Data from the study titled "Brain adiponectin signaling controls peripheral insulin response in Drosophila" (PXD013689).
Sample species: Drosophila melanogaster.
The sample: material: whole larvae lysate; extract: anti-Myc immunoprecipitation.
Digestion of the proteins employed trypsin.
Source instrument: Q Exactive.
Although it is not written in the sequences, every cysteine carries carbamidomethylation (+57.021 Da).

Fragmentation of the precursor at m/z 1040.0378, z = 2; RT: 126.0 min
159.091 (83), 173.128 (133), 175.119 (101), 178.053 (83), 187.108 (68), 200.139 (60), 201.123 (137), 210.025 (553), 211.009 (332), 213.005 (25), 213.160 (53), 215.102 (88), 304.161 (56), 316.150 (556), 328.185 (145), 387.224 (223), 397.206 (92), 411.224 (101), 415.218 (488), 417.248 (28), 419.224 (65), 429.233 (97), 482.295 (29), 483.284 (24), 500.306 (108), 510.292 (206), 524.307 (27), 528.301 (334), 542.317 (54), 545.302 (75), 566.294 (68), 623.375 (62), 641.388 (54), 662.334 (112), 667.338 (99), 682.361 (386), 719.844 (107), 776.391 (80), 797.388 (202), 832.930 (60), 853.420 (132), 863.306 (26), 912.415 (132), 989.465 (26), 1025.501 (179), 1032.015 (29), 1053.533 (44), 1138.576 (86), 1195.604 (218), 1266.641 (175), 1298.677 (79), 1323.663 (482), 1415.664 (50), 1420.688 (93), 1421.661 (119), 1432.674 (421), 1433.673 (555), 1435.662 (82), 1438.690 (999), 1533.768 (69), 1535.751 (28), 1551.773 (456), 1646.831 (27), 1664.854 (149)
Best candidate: TVDVLIN[+0.9840]GAGILDDHQIER
Certainty: almost certain
Lower-ranked matches: n/a
Modifications: deamidation on N7 | Precursor error: -1.6 ppm | Intensity explained: 69% | Bonds covered: 17 of 18 | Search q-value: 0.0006 | Residues whose order the peaks leave open: T1-V2
Marked peaks: {"173.13": "a2", "175.12": "y1", "187.11": "int VD-CO", "201.12": "b2", "213.16": "int VL", "215.10": "int VD", "304.16": "y2", "316.15": "b3", "328.19": "int DVL", "387.22": "a4", "397.21": "b4-H2O", "415.22": "b4", "417.25": "y3", "500.31": "a5", "510.29": "b5-H2O", "528.30": "b5", "545.30": "y4", "623.38": "b6-H2O", "641.39": "b6", "662.33": "y12++", "682.36": "y5", "719.84": "y13++", "776.39": "y14++", "797.39": "y6", "832.93": "y15++", "912.42": "y7", "1025.50": "y8", "1138.58": "y9", "1195.60": "y10", "1266.64": "y11", "1323.66": "y12", "1420.69": "y13-H2O", "1421.66": "y13-NH3", "1438.69": "y13", "1533.77": "y14-H2O", "1551.77": "y14", "1664.85": "y15"}